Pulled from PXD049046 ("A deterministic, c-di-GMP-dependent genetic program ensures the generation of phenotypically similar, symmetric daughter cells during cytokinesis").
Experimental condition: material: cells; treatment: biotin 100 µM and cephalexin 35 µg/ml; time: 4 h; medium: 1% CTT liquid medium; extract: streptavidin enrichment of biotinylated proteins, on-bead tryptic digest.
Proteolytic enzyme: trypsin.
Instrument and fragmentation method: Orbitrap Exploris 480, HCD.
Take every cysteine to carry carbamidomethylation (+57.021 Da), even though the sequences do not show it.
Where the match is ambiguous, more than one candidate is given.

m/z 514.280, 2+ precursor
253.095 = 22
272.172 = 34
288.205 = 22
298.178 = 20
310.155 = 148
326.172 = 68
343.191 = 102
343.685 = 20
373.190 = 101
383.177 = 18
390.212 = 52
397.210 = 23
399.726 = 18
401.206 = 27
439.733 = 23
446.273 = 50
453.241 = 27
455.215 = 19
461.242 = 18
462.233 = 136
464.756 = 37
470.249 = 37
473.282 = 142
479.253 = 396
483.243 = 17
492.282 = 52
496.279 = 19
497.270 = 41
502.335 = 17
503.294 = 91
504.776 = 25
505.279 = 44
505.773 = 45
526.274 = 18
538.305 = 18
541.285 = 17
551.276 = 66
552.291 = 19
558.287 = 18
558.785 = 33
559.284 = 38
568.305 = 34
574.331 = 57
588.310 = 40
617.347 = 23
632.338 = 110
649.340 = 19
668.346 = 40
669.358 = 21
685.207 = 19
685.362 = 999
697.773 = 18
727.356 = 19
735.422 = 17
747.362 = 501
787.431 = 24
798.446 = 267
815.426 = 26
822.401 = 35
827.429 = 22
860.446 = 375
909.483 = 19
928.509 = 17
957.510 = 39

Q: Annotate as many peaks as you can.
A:
| m/z | ion |
|---|---|
| 288.205 | y2 +LR |
| 473.282 | y4 +NA |
| 588.310 | y5 +D |
| 685.362 | y6 +P |
| 798.446 | y7 +I |
| 399.726 | y7++ |
| 909.483 | y8-NH3 |
| 326.172 | b3-NH3 |
| 505.279 | precursor-H2O++ |

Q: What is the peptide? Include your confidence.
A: TQIPDNALR
Est. probability: 0.99

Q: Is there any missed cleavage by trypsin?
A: None.

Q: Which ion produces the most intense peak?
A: Identity of m/z 685.362: y6 - the last 6 residues (PDNALR), charge 1+.

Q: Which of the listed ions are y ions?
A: y2, y4, y5, y6 and y7.

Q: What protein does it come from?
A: MFS transporter (BHS09_12525, A0AAE6FYU9), residues 48 to 56 (other genes whose proteins hold it: 1).